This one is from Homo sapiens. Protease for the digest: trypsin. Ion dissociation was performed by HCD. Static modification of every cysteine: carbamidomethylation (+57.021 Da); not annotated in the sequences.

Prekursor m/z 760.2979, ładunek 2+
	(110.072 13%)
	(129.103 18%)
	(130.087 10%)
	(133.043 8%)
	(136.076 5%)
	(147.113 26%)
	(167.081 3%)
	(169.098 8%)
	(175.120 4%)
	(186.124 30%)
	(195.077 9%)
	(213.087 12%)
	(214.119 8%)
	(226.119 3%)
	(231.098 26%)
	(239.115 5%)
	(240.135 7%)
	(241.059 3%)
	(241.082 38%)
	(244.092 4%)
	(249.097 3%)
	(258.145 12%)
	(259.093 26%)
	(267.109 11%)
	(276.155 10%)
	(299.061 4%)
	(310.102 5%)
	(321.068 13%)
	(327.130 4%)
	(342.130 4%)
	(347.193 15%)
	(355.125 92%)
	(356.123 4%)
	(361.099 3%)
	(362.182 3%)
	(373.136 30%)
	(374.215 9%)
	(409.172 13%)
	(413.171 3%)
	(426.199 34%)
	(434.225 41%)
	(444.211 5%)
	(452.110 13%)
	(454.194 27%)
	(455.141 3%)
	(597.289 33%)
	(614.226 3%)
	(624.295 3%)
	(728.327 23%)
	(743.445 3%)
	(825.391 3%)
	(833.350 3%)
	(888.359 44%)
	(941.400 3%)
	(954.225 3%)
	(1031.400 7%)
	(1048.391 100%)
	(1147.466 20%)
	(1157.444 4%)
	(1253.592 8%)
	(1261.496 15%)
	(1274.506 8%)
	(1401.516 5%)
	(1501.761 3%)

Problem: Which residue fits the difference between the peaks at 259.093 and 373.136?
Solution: The two peaks differ by 114.043; this matches asparagine (N), residue mass 114.043.

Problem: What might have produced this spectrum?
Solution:
1) EENVCCMYSAEK (prob. 99%)

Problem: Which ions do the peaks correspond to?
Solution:
1048.391: y8
355.125: b3-H2O
888.359: y7
434.225: y4
241.082: b2-H2O
597.289: y5
186.124: int(NV-CO)
373.136: b3
454.194: b4-H2O
147.113: y1
259.093: b2
231.098: a2
728.327: y6
1147.466: y9
129.103: y1-H2O
1261.496: y10
347.193: y3
321.068: int(CC)
452.110: int(CCM)
258.145: y2-H2O
276.155: y2
130.087: y1-NH3
133.043: immonium C(cam)
214.119: int(NV)
136.076: immonium Y
244.092: int(EN)
455.141: int(CMY)
614.226: b5-H2O

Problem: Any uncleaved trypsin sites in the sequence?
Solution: Missed sites: 0.